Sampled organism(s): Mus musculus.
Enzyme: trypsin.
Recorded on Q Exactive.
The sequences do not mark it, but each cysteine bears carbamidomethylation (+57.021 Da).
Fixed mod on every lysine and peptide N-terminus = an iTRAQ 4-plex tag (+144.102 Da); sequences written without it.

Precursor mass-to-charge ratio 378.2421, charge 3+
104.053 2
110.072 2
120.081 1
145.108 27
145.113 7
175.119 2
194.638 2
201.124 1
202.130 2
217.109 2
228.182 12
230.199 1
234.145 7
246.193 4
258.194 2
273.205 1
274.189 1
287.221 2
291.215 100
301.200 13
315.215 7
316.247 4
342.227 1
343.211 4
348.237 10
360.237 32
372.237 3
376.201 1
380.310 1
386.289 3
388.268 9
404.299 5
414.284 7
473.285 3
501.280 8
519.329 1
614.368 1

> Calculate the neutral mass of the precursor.
1131.704 Da, which is the difference m/z − 1.00728 multiplied by 3.

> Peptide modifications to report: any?
No.

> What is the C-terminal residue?
Lysine (K)

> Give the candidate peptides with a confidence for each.
GLVVTDIK, very strong

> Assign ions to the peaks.
291.215 -> y1 +K | 404.299 -> y2 +I | 519.329 -> y3 +D | 202.130 -> b1 +G | 315.215 -> b2 +L | 414.284 -> b3 +V | 273.205 -> y1-H2O | 274.189 -> y1-NH3 | 287.221 -> a2 | 386.289 -> a3 | 372.237 -> parent-H2O^3 | 201.124 -> internal VT | 145.108 -> whole tag